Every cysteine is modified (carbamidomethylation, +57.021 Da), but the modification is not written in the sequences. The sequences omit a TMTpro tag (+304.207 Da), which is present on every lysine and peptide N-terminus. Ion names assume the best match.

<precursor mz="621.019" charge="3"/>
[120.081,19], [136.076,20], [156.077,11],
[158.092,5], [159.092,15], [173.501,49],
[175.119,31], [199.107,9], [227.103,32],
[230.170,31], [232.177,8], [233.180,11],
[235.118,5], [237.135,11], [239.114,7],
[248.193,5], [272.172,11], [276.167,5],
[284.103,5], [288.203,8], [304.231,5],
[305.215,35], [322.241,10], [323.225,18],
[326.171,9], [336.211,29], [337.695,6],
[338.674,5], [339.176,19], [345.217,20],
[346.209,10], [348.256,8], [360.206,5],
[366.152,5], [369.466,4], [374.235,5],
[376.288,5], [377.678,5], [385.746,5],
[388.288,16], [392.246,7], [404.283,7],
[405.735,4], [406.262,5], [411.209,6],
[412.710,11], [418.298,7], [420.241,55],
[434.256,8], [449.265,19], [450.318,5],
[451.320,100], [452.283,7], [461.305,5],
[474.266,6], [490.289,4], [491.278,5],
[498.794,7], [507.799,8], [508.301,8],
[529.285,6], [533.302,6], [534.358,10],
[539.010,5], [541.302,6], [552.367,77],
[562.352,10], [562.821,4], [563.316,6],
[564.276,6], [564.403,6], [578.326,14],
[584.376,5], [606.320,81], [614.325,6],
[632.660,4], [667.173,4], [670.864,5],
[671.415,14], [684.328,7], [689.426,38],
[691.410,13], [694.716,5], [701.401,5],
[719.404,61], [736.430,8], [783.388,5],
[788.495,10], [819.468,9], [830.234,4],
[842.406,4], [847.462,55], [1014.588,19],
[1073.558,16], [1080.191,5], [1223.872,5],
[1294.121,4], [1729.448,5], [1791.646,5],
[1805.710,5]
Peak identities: {"159.09": "Imm-W", "199.11": "internal PE-CO", "227.10": "internal PE", "237.14": "internal VH", "239.11": "internal HT", "305.22": "cleaved tag", "326.17": "internal PEV", "336.21": "y3-H2O^2", "345.22": "y3^2", "385.75": "y4-H2O^2", "392.25": "a1", "420.24": "b1", "451.32": "y1", "498.79": "y6-H2O^2", "507.80": "y6^2", "508.30": "y6^2+i", "534.36": "y2-H2O", "552.37": "y2", "562.82": "y7-H2O^2", "563.32": "y7-NH3^2", "564.28": "internal PEVHT", "578.33": "a2", "606.32": "b2", "671.42": "y3-H2O", "689.43": "y3", "691.41": "a3", "701.40": "b3-H2O", "719.40": "b3", "788.50": "y4", "819.47": "a4", "847.46": "b4", "1014.59": "y6", "1073.56": "b6"}
Interpretation: DWLQPEVHTK (confidence 99%)
Mods: only the fixed ones
Molecular formula: C73[13C]14H135N17[15N]4O23
Calculated monoisotopic mass: 1860.0391 Da
Bond coverage: 8 of 9
Protein: Zinc finger protein 444 (Zfp444, D3ZV88)
Position in protein: 52-61
Species: Rattus norvegicus
Residues whose order the peaks leave open: P5-E6

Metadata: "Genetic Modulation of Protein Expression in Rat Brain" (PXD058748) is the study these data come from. The specimen is from Rattus norvegicus. Sample conditions: material: whole brain. Proteins were proteolysed with trypsin. These are HCD spectra acquired on Orbitrap Fusion.